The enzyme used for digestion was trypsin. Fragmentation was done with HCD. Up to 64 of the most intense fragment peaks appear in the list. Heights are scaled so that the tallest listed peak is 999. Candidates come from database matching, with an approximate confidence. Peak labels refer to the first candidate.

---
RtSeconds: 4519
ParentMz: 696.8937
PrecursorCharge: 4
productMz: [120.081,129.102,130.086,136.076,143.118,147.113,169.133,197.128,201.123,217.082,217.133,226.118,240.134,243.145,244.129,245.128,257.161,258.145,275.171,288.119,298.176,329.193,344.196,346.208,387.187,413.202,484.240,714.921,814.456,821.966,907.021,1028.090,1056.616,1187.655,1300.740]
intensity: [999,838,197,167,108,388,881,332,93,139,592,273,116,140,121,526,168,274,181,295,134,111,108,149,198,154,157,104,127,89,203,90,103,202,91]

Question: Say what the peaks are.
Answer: y1 at 147.113 | y2 at 275.171 | y3 at 346.208 | y9 at 1056.616 | y10 at 1187.655 | y11 at 1300.740 | y12 2+ at 714.921 | y14 2+ at 821.966 | y16 2+ at 907.021 | y18 2+ at 1028.090 | y22 3+ at 814.456 | b2 at 245.128 | b3 at 344.196 | y1-H2O at 129.102 | y1-NH3 at 130.086 | y2-H2O at 257.161 | y2-NH3 at 258.145 | a2 at 217.133 | int. PV-CO at 169.133 | int. PV at 197.128 | int. VT at 201.123 | int. TD at 217.082 | int. NK at 243.145 | int. DK at 244.129 | int. TDA at 288.119 | int. PVT at 298.176 | int. VTDA at 387.187 | int. PVTD at 413.202 | int. PVTDA at 484.240 | immonium F at 120.081

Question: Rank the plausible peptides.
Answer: FPVTDAVNKGLVDKIMVDRINLAQK (99%)

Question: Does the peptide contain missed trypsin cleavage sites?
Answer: 3: after K9, K14 and R19.

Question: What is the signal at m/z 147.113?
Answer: What appears at m/z 147.113 is y1, namely the last residue (K), charge 1+.

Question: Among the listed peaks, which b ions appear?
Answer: b2 and b3.

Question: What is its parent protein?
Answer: Plectin (PLEC, Q15149), residues 4467 to 4491.